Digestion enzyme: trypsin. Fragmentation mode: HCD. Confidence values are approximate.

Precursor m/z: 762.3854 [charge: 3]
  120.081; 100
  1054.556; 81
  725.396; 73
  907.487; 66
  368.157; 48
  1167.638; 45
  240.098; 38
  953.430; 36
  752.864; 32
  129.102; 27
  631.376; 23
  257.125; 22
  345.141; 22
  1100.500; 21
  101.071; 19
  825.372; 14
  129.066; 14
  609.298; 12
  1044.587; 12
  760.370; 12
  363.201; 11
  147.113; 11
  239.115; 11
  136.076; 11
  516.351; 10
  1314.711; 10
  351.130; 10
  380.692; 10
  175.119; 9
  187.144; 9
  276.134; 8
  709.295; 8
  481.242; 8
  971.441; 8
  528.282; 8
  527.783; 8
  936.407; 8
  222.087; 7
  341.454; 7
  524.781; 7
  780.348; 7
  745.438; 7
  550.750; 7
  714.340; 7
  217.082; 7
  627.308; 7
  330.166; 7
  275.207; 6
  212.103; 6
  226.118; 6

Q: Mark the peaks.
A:
* 147.113 = y1 +K
* 275.207 = y2 +K
* 516.351 = y4 +QL
* 631.376 = y5 +D
* 907.487 = y7 +FE
* 1054.556 = y8 +F
* 527.783 = y8^2+
* 1167.638 = y9 +L
* 1314.711 = y10 +F
* 257.125 = b2 +QQ
* 627.308 = b5 +QLE
* 714.340 = b6 +S
* 971.441 = b8 +EQ
* 129.102 = y1-18
* 239.115 = b2-18
* 240.098 = b2-17
* 368.157 = b3-17
* 481.242 = b4-17
* 609.298 = b5-18
* 825.372 = b7-18
* 953.430 = b8-18
* 1100.500 = b9-18
* 101.071 = a1
* 217.082 = int(ES)
* 276.134 = int(QF)
* 330.166 = int(LES)
* 345.141 = int(SEQ)
* 120.081 = imm F
* 528.282 = y8^2+ iso1

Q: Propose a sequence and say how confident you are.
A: QQQLESEQFLFFEDQLKK
Assignment confidence: confident, 99%

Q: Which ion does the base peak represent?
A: Peak at m/z 120.081, assigned imm F: the immonium ion of phenylalanine.

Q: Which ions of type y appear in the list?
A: y1, y2, y4, y5, y7, y8, y9 and y10.